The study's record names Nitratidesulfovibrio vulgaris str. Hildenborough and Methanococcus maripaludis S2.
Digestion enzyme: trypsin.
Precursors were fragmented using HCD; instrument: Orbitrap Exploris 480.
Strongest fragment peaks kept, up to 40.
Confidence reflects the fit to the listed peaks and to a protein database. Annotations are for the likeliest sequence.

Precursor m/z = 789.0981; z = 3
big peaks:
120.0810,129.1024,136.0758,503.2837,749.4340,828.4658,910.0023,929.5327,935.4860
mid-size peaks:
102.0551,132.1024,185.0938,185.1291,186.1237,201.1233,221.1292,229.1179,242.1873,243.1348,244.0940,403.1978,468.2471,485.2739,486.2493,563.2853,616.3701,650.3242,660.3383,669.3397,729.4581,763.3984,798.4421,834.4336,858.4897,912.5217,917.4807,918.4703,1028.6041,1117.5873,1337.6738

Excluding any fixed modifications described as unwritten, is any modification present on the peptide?
Modifications to report: none.

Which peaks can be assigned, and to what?
132.1024: y1+ +L
503.2837: y4+ +KNE
616.3701: y5+ +L
729.4581: y6+ +L
858.4897: y7+ +E
929.5327: y8+ +A
1028.6041: y9+ +V
563.2853: b5+
650.3242: b6+ +S
763.3984: b7+ +L
834.4336: b8+ +A
935.4860: b9+ +T
468.2471: b9++
1337.6738: b13+
669.3397: b13++
1117.5873: b21++
243.1348: y2-H2O+
485.2739: y4-H2O+
486.2493: y4-NH3+
912.5217: y8-NH3+
917.4807: b9-H2O+
918.4703: b9-NH3+
660.3383: b13-H2O++
185.0938: PS internal
185.1291: LA internal
186.1237: GK internal
201.1233: SL internal
242.1873: LK internal
244.0940: NE internal
403.1978: PSFA internal
102.0551: immonium E
120.0810: immonium F
136.0758: immonium Y

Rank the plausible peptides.
* YGKDVSLATPSFAVAELLKNEL (prob. 0.85)
* YGKDVSLATPSFAVAELLKNEI (prob. 0.15)
I/L variants: identical fragment masses.

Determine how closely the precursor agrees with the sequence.
Error +6.2 ppm vs. calculated m/z 789.0932.

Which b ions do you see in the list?
b5, b6, b7, b8, b9, b13 and b21.

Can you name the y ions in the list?
y1, y4, y5, y6, y7, y8 and y9.

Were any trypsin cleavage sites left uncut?
Count: 2. Location: after K3 and K19.